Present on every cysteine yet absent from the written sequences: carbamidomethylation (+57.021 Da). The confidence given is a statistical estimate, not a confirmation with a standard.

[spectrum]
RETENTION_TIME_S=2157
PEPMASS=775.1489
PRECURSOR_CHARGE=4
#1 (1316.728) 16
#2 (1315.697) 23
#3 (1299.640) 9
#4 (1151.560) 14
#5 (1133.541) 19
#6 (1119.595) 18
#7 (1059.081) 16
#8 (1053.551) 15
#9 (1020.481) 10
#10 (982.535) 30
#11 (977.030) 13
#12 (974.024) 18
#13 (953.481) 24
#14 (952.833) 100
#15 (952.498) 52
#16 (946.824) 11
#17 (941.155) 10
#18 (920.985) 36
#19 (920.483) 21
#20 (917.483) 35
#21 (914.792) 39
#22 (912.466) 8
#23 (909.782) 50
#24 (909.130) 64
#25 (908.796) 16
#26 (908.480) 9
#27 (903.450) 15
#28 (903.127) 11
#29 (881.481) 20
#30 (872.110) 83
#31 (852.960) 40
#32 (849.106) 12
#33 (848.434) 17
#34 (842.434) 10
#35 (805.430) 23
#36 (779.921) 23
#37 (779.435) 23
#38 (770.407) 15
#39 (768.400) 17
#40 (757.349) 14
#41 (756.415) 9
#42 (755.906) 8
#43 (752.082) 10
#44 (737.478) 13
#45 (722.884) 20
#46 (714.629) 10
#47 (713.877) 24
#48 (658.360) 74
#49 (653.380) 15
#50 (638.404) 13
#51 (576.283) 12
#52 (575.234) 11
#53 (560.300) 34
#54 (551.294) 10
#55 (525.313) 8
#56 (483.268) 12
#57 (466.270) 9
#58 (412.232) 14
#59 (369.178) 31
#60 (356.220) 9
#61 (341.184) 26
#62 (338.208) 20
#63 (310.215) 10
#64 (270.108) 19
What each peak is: y26^3+ iso1 952.833, y24^3+ 872.110, y13^2+ 658.360, y26^3+ 952.498, y16^2+ 852.960, y25^3+ 914.792, y17^2+ 917.483, y11^2+ 560.300, y10 982.535, y14-H2O^2+ 713.877, y22^3+ 805.430, y15^2+ 779.435, y13 1315.697, y14^2+ 722.884, b3-H2O 338.208, y9 881.481, b10-H2O 1133.541, y11 1119.595, y18^2+ 974.024, y23^3+ 848.434, y8 768.400, y20^2+ 1059.081, y7 653.380, b10 1151.560, y4 412.232, y5 483.268, b10^2+ 576.283, y11-H2O^2+ 551.294, y21^3+ 752.082, b3 356.220, b4-H2O 466.270, y17-H2O^2+ 908.480, b23-NH3^2+ 1299.640
ID: EIIQAECHGLLEFIEPVHTLDAVAGHAK
Posterior probability: 99%
Modified residues: only the fixed ones | Formula: C138H217N37O42S | Precursor mass error: -1.2 ppm | Share of listed intensity explained: 61% | Backbone bonds with an ion: 20 of 27

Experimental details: Origin (species): Myxococcus xanthus. Experimental condition: material: cells; treatment: biotin 100 µM and cephalexin 35 µg/ml; time: 4 h; medium: 1% CTT liquid medium; extract: streptavidin enrichment of biotinylated proteins, on-bead tryptic digest. The enzyme used for digestion was trypsin. Acquisition details: instrument Orbitrap Exploris 480, fragmentation HCD.